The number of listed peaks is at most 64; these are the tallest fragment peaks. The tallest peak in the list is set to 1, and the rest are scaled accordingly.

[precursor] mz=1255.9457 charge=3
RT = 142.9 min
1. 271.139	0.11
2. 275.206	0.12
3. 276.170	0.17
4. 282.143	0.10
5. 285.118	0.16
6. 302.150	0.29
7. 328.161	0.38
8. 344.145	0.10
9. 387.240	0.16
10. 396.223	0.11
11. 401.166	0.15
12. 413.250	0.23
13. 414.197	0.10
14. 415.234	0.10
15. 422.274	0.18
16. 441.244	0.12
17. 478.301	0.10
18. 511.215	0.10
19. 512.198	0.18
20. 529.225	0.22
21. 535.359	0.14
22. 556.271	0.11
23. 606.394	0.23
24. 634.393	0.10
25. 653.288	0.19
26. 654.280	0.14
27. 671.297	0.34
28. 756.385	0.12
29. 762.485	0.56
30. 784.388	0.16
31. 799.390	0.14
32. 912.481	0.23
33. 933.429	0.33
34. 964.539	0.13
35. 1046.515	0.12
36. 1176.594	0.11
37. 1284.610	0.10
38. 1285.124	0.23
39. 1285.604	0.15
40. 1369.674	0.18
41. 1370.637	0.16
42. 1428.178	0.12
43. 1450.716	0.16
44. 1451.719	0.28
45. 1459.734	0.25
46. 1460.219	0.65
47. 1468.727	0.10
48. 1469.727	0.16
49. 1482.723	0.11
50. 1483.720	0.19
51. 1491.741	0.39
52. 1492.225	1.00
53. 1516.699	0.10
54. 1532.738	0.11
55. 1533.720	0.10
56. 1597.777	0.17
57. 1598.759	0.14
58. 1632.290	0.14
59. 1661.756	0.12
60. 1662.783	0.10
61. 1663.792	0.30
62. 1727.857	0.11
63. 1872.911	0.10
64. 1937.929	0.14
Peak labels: 275.21 y2 +KK, 422.27 y3 +F, 535.36 y4 +L, 606.39 y5 +A, 762.49 y7 +GV, 964.54 y9 +SD, 1369.67 y12 +EM(ox)E, 1532.74 y13 +Y, 1661.76 y14 +E, 1284.61 y22++, 271.14 b3 +AAQ, 328.16 b4 +G, 441.24 b5 +I, 556.27 b6 +D, 671.30 b7 +D, 784.39 b8 +I, 1468.73 y13-CH4SO, 1597.78 y14-CH4SO, 653.29 b7-H2O, 1482.72 b15-H2O, 413.25 a5, 756.39 a8, 302.15 int. PFG, 344.15 int. IDD, 401.17 int. GIDD, 414.20 int. QGID, 415.23 int. IPFG, 1469.73 y13-CH4SO 13C, 1483.72 b15-H2O 13C
Potential peptides:
1. AAQGIDDIPFGITSNTDIFKEYEM(ox)ESDGVALFKK (confidence 0.90)
Mods: oxidation on M24 | Formula: C168H257N39O57S | Precursor error: +0.6 ppm | Explained intensity: 42% | Bonds covered: 16 of 33 | Protein match: Protein disulfide-isomerase (MEDL_49254, A0A8S3TYR7) | Location: 171-204 | Taxon: Mytilus edulis | Observed mass: 3764.815 Da | Residues whose order the peaks leave open: A1-Q3, P9-I12, T13-K20, E23-E25, S26-D27, G28-V29

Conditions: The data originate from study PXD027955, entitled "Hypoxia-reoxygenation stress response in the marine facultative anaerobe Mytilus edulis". Biological source: Mytilus edulis. Digestive gland mitochondria; Pro-Q Diamond phosphoprotein enrichment; short SDS-PAGE, in-gel reduction, alkylation, trypsin digestion, StageTip cleanup; nano-LC reversed phase ESI-MS/MS on Q Exactive Plus, label-free. Proteins were cut into peptides with trypsin.